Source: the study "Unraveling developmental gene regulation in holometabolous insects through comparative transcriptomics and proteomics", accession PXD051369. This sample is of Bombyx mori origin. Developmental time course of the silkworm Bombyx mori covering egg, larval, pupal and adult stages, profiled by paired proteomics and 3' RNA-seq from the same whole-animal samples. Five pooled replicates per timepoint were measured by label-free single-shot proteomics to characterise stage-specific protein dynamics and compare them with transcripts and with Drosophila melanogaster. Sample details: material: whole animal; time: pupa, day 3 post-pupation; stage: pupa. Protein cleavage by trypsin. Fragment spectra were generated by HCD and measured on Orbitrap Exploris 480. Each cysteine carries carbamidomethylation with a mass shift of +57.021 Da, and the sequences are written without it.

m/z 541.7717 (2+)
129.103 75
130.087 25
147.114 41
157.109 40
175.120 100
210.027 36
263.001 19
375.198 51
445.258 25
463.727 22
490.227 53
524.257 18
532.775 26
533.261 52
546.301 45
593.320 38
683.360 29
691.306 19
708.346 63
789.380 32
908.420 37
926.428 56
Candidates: {"RHALDDAER": 0.99}
Modified residues: none | Mass error: +2.2 ppm | Matched intensity: 65% | Backbone bonds with an ion: 5 of 8 | Precursor neutral mass: 1081.529 Da | Residues whose order the peaks leave open: A3-D5, A7-E8
Identified fragments:
129.103 75 = n/a
130.087 25 = n/a
147.114 41 = n/a
157.109 40 = y1-18
175.120 100 = y1
210.027 36 = n/a
263.001 19 = n/a
375.198 51 = y3
445.258 25 = n/a
463.727 22 = y8^2+
490.227 53 = y4
524.257 18 = n/a
532.775 26 = precursor-18^2+
533.261 52 = precursor-17^2+
546.301 45 = n/a
593.320 38 = b5
683.360 29 = n/a
691.306 19 = b6-17
708.346 63 = b6
789.380 32 = y7
908.420 37 = b8
926.428 56 = y8